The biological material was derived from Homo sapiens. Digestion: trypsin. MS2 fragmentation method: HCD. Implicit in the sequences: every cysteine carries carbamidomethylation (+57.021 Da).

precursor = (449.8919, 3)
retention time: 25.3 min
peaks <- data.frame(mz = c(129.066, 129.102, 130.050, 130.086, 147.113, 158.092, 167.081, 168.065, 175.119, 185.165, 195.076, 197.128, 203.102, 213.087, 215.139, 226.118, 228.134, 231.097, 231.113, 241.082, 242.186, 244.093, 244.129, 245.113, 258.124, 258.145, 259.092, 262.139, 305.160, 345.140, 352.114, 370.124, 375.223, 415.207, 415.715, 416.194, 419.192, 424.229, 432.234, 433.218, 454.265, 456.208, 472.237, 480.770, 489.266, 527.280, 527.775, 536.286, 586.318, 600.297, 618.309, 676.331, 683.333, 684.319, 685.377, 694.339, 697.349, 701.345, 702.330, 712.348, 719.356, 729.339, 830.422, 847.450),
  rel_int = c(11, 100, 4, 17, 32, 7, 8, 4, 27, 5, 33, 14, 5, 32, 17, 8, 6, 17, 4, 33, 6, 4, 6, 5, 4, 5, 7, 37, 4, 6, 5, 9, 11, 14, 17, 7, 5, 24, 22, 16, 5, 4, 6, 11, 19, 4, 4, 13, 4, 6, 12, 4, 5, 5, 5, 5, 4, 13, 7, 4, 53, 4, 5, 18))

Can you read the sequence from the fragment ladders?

Precursor: m/z 449.8919; charge: 3+; neutral mass: 1346.654 Da.

y ions: C-terminus first, starting mass water plus a proton (19.018):
y1 147.113: +128.095 = K
y2 262.139: +115.026 = D
y3 375.223: +113.084 = L/I
y4 489.266: +114.043 = N
y5 618.309: +129.043 = E
y6 719.356: +101.047 = T
y7 847.450: +128.094 = K
How far from the last y ion to MH+? 500.21 = a stretch of undetermined residues

What the steps support is [500.21 Da]KTENLDK; they leave the rest open. Mass does not tell L from I, so L stands for either.

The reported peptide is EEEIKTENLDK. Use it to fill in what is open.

500.21 Da is EEEI, whose residues add up to 500.212.
Its calculated mass is 1346.657 Da, and the precursor gives 1346.654.

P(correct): 99%
Ions assigned: 147.113 (y(1)); 262.139 (y(2)); 375.223 (y(3)); 489.266 (y(4)); 618.309 (y(5)); 719.356 (y(6)); 847.450 (y(7)); 424.229 (y(7)(2+)); 480.770 (y(8)(2+)); 259.092 (b(2)); 129.102 (y(1)-H2O); 130.086 (y(1)-NH3); 244.129 (y(2)-H2O); 245.113 (y(2)-NH3); 472.237 (y(4)-NH3); 600.297 (y(5)-H2O); 701.345 (y(6)-H2O); 702.330 (y(6)-NH3); 830.422 (y(7)-NH3); 415.715 (y(7)-NH3(2+)); 536.286 (y(9)-H2O(2+)); 241.082 (b(2)-H2O); 370.124 (b(3)-H2O); 712.348 (b(6)-H2O); 231.097 (a(2)); 228.134 (internal-NL); 242.186 (internal-IK); 244.093 (internal-EN); 345.140 (internal-TEN)